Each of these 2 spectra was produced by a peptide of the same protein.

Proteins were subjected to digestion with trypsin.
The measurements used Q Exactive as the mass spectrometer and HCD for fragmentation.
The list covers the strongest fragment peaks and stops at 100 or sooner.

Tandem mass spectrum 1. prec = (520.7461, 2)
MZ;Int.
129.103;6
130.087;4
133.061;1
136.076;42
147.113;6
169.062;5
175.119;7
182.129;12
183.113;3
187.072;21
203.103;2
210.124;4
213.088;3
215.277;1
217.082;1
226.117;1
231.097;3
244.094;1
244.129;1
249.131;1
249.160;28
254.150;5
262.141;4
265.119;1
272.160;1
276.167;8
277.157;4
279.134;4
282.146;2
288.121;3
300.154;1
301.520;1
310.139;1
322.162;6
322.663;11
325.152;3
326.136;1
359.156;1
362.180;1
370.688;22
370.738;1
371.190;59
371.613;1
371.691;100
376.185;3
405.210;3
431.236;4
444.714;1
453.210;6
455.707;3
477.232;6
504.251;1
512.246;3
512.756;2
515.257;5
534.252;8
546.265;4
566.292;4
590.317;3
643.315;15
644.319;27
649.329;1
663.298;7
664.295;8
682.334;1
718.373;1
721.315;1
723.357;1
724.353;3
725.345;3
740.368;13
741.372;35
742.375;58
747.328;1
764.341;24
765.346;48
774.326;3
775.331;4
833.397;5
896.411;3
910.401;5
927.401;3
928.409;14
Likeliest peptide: LYTEEETR
Certainty: 99%
Close rivals: n/a
Labelled peaks: 136.076: imm(Y) | 175.119: y1 | 249.160: a2 | 276.167: y2 | 277.157: b2 | 405.210: y3 | 534.252: y4 | 663.298: y5 | 747.328: b6-H2O | 764.341: y6 | 927.401: y7

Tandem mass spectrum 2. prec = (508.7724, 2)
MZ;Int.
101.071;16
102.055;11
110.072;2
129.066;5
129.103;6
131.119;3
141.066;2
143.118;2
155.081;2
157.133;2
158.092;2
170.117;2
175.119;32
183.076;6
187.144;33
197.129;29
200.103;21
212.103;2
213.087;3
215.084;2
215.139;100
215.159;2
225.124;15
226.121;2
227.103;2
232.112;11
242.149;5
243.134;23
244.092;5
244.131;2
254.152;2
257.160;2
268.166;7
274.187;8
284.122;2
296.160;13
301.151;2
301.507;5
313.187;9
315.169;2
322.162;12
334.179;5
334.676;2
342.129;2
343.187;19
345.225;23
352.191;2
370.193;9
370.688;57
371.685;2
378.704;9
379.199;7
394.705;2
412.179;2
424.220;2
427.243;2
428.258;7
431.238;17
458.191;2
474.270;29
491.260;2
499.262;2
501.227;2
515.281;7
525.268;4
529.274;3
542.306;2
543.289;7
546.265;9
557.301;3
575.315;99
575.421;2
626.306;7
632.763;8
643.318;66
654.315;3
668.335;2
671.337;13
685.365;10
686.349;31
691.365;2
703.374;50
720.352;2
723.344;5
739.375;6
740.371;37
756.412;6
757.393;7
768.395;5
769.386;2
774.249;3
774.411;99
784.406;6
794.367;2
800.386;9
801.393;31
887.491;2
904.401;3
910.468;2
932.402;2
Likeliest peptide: ELAQTEAVR
Certainty: 99%
Close rivals: n/a
Labelled peaks: 101.071: imm(Q) | 102.055: a1 | 158.092: y1-NH3 | 175.119: y1 | 200.103: int AQ | 215.139: a2 | 225.124: b2-H2O | 243.134: b2 | 257.160: y2-NH3 | 274.187: y2 | 296.160: b3-H2O | 301.151: int AQT | 313.187: int LAQ | 343.187: y6-H2O 2+ | 345.225: y3 | 352.191: y6 2+ | 378.704: y7-H2O 2+ | 379.199: y7-NH3 2+ | 424.220: b4-H2O | 474.270: y4 | 525.268: b5-H2O | 557.301: y5-H2O | 575.315: y5 | 654.315: b6-H2O | 685.365: y6-H2O | 686.349: y6-NH3 | 703.374: y6 | 774.411: y7 | 887.491: y8

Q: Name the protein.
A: Desmoplakin spectrin-like domain-containing protein (LOC107050955, A0A8V0Y0I0, Gallus gallus).